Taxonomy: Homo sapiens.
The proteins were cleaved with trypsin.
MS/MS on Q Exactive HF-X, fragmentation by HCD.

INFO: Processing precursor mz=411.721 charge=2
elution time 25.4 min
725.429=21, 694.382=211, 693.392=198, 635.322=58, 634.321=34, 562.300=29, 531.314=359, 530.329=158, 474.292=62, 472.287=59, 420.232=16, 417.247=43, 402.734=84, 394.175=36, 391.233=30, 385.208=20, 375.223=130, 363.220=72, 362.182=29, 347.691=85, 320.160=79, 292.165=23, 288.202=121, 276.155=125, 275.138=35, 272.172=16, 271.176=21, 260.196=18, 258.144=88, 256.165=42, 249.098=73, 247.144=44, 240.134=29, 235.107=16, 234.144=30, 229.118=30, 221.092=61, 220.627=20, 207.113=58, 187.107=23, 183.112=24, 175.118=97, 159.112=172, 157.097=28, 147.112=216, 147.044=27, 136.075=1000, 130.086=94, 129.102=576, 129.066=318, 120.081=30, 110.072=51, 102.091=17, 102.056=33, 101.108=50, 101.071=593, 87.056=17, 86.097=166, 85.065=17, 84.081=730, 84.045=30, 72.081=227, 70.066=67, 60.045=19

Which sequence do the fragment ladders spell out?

Precursor m/z = 411.721, charge = 2+, neutral mass = 821.427 Da.

y fragments, read from the C-terminus, starting with one water and one proton (19.018):
y1 147.112: +128.094 = K
y2 276.155: +129.043 = E
y3 375.223: +99.068 = V
y4 474.292: +99.069 = V
y5 531.314: +57.022 = G
y6 694.382: +163.068 = Y
Whole peptide (MH+) minus the last y ion: 128.05 = a gap, perhaps Q, or A + G

Reading, N- to C-terminus: [128.05 Da]YGVVEK (unresolved stretches are given as masses).

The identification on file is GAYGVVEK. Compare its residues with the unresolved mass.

GA weighs 128.059, for the gap of 128.05.
The peptide's calculated mass is 821.428 Da.

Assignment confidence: 0.99
Assigned peaks: {"72.08": "Imm-V", "84.05": "Imm-E-H2O", "84.08": "Imm-K-NH3", "101.07": "a2", "101.11": "Imm-K", "102.06": "Imm-E", "129.07": "b2", "129.10": "y1-H2O", "130.09": "y1-NH3", "136.08": "Imm-Y", "147.11": "y1", "157.10": "internal GV", "207.11": "internal AY-CO", "221.09": "internal YG", "229.12": "internal VE", "235.11": "internal AY", "256.17": "internal GVV", "258.14": "y2-H2O", "276.16": "y2", "320.16": "internal YGV", "347.69": "y6++", "375.22": "y3", "385.21": "internal GVVE", "474.29": "y4", "531.31": "y5", "694.38": "y6"}